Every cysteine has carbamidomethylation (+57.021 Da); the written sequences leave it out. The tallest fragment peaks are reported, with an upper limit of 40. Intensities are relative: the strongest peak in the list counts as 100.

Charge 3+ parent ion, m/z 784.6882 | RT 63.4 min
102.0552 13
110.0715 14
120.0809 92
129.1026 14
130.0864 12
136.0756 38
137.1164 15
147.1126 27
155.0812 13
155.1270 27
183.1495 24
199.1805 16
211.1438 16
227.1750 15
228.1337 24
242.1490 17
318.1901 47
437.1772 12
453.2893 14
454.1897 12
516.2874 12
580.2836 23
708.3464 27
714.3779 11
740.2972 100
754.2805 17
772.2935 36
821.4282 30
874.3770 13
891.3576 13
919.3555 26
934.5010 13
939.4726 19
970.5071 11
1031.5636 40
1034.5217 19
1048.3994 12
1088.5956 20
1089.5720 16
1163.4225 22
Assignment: GR[+10.0083]DDCGTFEDTGPLLQFDYK[+8.0142] (confidence 0.99)
Modified residues: a heavy SILAC label on R2 and a heavy SILAC label on K20 | Monoisotopic mass: 2351.0495 Da | Precursor mass error: -2.9 ppm | Bonds covered: 13 of 19 | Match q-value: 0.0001 | Organism: Homo sapiens | Precursor neutral mass: 2351.043 Da | Order not fixed by the main ion series: G1-D4, C5-T7, F17-D18
Fragment matches:
102.0552 13 imm(E)
110.0715 14 unassigned
120.0809 92 imm(F)
129.1026 14 unassigned
130.0864 12 unassigned
136.0756 38 imm(Y)
137.1164 15 y1-H2O
147.1126 27 unassigned
155.0812 13 int. GP
155.1270 27 y1
183.1495 24 int. PL-CO
199.1805 16 int. LL-CO
211.1438 16 int. PL
227.1750 15 int. LL
228.1337 24 unassigned
242.1490 17 int. LQ
318.1901 47 y2
437.1772 12 unassigned
453.2893 14 unassigned
454.1897 12 b4
516.2874 12 y8(2+)
580.2836 23 y4
708.3464 27 y5
714.3779 11 int. PLLQFD
740.2972 100 unassigned
754.2805 17 b7-H2O
772.2935 36 b7
821.4282 30 y6
874.3770 13 unassigned
891.3576 13 unassigned
919.3555 26 b8
934.5010 13 y7
939.4726 19 unassigned
970.5071 11 unassigned
1031.5636 40 y8
1034.5217 19 unassigned
1048.3994 12 b9
1088.5956 20 y9
1089.5720 16 unassigned
1163.4225 22 b10

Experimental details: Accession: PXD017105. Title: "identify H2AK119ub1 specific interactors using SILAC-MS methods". Organism of origin: Homo sapiens. Enzyme: trypsin. The instrument in this experiment was Q Exactive; ions were fragmented by HCD.